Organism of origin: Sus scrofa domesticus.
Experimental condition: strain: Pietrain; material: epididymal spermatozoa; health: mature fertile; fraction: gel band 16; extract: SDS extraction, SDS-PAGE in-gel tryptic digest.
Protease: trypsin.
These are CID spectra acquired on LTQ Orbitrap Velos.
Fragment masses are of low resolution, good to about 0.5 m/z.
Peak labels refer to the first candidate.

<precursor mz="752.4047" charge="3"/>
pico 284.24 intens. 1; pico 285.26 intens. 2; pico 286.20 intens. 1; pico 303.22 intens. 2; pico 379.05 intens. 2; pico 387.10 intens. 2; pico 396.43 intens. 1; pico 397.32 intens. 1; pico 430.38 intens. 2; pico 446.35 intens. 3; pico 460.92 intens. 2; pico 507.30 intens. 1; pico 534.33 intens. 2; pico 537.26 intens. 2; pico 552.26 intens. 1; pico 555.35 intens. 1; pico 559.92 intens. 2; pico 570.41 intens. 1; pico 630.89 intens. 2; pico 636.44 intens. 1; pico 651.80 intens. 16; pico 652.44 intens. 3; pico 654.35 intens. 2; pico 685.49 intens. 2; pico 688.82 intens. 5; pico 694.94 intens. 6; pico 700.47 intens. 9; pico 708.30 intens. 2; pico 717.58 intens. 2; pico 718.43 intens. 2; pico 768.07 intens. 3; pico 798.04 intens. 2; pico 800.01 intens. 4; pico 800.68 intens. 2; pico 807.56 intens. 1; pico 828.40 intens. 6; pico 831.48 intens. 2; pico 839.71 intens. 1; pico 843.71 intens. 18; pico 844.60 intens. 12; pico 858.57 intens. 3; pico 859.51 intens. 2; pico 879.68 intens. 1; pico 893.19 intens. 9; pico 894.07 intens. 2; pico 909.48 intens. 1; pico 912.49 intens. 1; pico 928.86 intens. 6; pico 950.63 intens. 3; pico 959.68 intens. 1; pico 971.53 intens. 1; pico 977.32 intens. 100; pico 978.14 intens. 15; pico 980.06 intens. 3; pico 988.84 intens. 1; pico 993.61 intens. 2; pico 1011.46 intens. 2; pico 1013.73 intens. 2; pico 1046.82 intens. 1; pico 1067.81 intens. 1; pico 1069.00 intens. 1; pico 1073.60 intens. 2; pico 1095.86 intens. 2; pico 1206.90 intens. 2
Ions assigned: y4 (446.35), y8 (858.57), y14^2+ (700.47), y16^2+ +QA (800.01), y17^2+ +S (843.71), y18^2+ +V (893.19), y19^2+ +A (928.86), y20^2+ +P (977.32), y20^3+ (651.80), b3 +SSQ (303.22), b3-H2O (285.26), a9 (828.40)
Sequence: SSQPAVSQAGAVVSKPTTLPSSR
P(correct): 0.99
Chemical formula: C95H163N29O34; Monoisotopic mass: 2254.1917 Da; Error: +0.2 ppm; Explained intensity: 59%; Bond coverage: 8 of 22; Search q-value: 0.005; Peptide ends: one end was not made by the enzyme